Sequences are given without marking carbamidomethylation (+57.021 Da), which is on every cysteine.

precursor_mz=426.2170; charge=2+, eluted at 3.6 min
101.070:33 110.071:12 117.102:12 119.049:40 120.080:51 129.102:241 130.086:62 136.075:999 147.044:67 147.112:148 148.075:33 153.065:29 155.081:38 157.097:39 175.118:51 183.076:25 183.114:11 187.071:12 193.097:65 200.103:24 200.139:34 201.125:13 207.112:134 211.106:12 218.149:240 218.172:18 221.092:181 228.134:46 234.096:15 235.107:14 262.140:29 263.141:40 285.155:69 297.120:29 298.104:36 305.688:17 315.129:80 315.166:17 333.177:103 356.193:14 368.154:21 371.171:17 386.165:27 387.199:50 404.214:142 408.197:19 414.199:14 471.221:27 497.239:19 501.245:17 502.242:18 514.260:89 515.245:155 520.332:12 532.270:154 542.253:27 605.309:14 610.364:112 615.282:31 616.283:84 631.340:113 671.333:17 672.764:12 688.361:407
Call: YGVQADAK
Confidence: 99%
Molecular formula: C37H58N10O13
Theoretical neutral mass: 850.4185 Da
Precursor mass error: +1.1 ppm
Precursor neutral mass: 850.419 Da
Order not shown by the fragments: none
Interpreted peaks:
- imm(Q), 101.070
- y1-H2O, 129.102
- y1-NH3, 130.086
- imm(Y), 136.075
- y1, 147.112
- int(GV), 157.097
- int(AD), 187.071
- a2, 193.097
- int(QA), 200.103
- y2-H2O, 200.139
- y2-NH3, 201.125
- y2, 218.149
- b2, 221.092
- int(VQ), 228.134
- int(GVQ), 285.155
- int(QAD), 315.129
- y3-H2O, 315.166
- y3, 333.177
- int(GVQA), 356.193
- int(QADA), 386.165
- y4, 404.214
- int(VQAD), 414.199
- b5-H2O, 501.245
- y5-H2O, 514.260
- y5-NH3, 515.245
- y5, 532.270
- y6, 631.340
- y7-NH3, 671.333
- y7, 688.361

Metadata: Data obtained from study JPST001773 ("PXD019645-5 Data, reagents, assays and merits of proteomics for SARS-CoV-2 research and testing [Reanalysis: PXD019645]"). Digestion of the proteins employed trypsin. The measurements were made on Orbitrap Fusion Lumos.